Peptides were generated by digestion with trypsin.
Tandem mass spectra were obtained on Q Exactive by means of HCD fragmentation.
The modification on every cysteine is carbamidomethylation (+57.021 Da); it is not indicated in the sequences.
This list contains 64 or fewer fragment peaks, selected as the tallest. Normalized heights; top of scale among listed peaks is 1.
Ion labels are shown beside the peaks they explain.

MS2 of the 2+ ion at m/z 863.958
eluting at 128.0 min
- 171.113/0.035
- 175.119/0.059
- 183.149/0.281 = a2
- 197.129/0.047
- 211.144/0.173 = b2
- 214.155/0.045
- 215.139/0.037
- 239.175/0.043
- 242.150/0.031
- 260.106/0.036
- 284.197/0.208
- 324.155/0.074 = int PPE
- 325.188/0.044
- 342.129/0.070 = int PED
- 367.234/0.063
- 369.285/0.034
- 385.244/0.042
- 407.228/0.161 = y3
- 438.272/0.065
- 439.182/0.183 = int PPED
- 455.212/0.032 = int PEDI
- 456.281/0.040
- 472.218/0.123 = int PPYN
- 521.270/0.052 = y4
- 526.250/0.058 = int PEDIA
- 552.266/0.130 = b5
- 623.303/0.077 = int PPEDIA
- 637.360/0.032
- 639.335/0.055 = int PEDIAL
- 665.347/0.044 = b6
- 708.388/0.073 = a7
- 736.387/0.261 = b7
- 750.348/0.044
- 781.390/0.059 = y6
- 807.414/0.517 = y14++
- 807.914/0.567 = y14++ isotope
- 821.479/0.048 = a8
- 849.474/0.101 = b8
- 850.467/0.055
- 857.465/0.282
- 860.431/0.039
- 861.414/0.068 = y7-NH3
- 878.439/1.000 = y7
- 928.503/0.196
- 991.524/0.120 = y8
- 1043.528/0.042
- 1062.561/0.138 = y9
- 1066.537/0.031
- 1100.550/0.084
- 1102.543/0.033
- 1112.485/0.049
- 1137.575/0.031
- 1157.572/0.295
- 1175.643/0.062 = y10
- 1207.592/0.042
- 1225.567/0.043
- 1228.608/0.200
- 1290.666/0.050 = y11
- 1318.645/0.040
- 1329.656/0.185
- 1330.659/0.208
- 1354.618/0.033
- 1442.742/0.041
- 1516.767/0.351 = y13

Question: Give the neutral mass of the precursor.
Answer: 1725.901 Da, from (m/z − 1.00728) × 2.

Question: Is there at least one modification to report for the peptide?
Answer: No, nothing to report.

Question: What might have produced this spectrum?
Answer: LPPEDIALPPYNPYK
ID confidence: confident

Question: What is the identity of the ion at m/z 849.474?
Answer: The peak at m/z 849.474 belongs to b8, i.e. the first 8 residues (LPPEDIAL), charge 1+.